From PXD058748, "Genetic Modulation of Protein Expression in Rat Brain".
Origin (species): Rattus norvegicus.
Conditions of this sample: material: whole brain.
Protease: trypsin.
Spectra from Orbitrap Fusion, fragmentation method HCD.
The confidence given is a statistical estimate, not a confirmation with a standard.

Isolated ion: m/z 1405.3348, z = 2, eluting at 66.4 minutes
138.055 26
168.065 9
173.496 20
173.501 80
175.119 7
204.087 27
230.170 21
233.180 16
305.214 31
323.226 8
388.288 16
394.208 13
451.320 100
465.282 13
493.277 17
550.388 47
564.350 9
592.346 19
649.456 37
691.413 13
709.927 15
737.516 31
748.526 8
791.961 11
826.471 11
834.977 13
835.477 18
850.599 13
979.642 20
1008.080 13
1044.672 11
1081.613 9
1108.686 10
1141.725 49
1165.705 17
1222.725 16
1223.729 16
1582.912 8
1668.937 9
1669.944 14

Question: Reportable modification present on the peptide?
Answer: Yes. The peptide carries the following: a TMTpro tag on the N-terminus, a TMTpro tag on K1 and a TMTpro tag on K18.

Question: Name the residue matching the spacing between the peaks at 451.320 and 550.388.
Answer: With a residue mass of 99.068, valine (V) matches the gap of 99.068.

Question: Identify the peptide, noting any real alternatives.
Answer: (tmtpro)-K(tmtpro)LEEGGPVYSPPAQVVVK(tmtpro)
Certainty: high
Lower-ranked matches: none

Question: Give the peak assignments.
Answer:
* 305.214 = cleaved tag
* 394.208 = int PPAQ
* 451.320 = y1+
* 493.277 = int PPAQV
* 550.388 = y2+
* 592.346 = int PPAQVV
* 649.456 = y3+
* 737.516 = b1+
* 748.526 = y4+
* 834.977 = b10++
* 835.477 = b10++ iso1
* 850.599 = b2+
* 979.642 = b3+
* 1044.672 = y7+
* 1108.686 = b4+
* 1141.725 = y8+
* 1165.705 = b5+
* 1222.725 = b6+
* 1223.729 = b6+ iso1
* 1668.937 = b10+
* 1669.944 = b10+ iso1

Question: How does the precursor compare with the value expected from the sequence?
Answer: The mass error is -0.7 ppm, as the calculated m/z is 1405.3358.

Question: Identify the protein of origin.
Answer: Mitochondrial proton/calcium exchanger protein (Letm1, Q5XIN6), residues 132 to 149.

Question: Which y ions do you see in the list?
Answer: y1, y2, y3, y4, y7 and y8.

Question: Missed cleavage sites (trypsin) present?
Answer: 1, after K1.